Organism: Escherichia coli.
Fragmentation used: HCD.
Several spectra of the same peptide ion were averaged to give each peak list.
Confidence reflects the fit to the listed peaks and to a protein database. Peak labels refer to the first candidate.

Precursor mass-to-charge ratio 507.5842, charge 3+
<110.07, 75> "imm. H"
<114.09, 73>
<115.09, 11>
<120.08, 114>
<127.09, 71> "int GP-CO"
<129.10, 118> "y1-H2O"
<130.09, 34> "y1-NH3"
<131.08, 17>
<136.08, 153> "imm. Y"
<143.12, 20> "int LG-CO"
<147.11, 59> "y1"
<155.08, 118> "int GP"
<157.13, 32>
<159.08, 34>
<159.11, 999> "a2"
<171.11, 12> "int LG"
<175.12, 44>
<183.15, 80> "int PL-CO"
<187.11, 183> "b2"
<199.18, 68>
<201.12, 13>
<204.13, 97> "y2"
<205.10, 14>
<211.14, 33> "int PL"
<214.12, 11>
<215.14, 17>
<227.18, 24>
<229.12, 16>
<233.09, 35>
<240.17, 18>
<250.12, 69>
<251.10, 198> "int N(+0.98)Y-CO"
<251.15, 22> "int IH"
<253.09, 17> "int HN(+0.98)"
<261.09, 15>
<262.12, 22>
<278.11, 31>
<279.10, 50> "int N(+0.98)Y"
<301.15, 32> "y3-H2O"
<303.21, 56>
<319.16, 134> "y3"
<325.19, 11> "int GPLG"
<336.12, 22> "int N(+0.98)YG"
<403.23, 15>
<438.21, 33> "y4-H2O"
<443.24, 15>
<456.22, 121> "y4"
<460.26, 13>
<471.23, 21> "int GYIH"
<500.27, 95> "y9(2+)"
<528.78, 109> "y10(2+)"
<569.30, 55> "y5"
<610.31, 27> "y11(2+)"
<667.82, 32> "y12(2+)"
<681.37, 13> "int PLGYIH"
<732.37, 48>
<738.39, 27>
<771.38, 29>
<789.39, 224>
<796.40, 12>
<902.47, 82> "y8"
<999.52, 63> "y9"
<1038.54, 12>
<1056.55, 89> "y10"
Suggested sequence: SVN(+0.98)YGPLGYIHN(+0.98)GK
Match probability: 0.99
Other contenders: none in contention
Chemical formula: C69H101N17O22
Monoisotopic mass: 1519.7307 Da
Intensity explained: 74%
Backbone bonds with an ion: 10 of 13
Source protein: L-asparaginase 2 (ansB, P00805)
Protein positions: 195-208
Residues whose order the peaks leave open: S1-V2, L7-Y9